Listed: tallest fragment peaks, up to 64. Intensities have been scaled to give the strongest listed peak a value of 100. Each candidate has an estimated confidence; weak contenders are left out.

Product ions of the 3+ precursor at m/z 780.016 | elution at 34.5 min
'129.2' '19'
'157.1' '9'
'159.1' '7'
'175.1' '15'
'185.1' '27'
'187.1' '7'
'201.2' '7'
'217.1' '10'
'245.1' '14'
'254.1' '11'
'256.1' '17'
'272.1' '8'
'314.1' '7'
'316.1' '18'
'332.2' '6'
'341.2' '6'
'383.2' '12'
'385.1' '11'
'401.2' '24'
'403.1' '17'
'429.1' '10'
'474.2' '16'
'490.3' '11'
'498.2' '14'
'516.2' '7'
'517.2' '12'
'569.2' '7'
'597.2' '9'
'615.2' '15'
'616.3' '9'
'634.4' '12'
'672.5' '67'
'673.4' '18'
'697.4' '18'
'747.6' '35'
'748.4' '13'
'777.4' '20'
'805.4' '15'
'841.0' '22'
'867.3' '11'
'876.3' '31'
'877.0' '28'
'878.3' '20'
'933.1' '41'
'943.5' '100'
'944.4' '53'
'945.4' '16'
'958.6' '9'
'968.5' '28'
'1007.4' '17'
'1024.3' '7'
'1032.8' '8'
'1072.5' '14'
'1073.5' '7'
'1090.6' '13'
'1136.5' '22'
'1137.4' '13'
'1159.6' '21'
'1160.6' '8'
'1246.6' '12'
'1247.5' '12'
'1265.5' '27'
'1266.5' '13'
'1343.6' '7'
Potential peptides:
* ASDEALAADTKEEETGTEWER	99%
Modified residues: none
Molecular formula: C96H148N26O42
Intensity explained: 41%
Cleavages seen: 16 of 20
Protein match: Clathrin light chain (cltb.S, A0A8J1MQ88)
Species: Xenopus laevis
Stretches of unproven order: A1-S2, G16-E18, W19-E20
Annotated peaks: 933.1 [y16^2] | 747.6 [y12^2] | 876.3 [y15^2] | 968.5 [y17^2] | 1265.5 [y10] | 1136.5 [y9] | 841.0 [y14^2] | 777.4 [y6] | 878.3 [y7] | 697.4 [y11^2] | 256.1 [b3-H2O] | 403.1 [b4] | 1007.4 [y8] | 474.2 [b5] | 175.1 [y1] | 805.4 [y13^2] | 1266.5 [y10 M+1] | 1090.6 [y19^2] | 1137.4 [y9 M+1] | 1247.5 [y10-H2O] | 385.1 [b4-H2O] | 490.3 [y3] | 157.1 [y1-H2O] | 1032.8 [y18^2] | 569.2 [b6-H2O]

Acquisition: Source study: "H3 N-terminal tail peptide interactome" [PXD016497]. The biological source of the sample is Xenopus laevis. Sample conditions: material: egg extract; extract: biotinylated H3.3 N-terminal tail peptide pull-down, streptavidin beads. Proteins were cut into peptides with trypsin. Mass spectrometer: Orbitrap Fusion. Fragmentation method: HCD. Expect fragment mass errors of up to 0.5 m/z.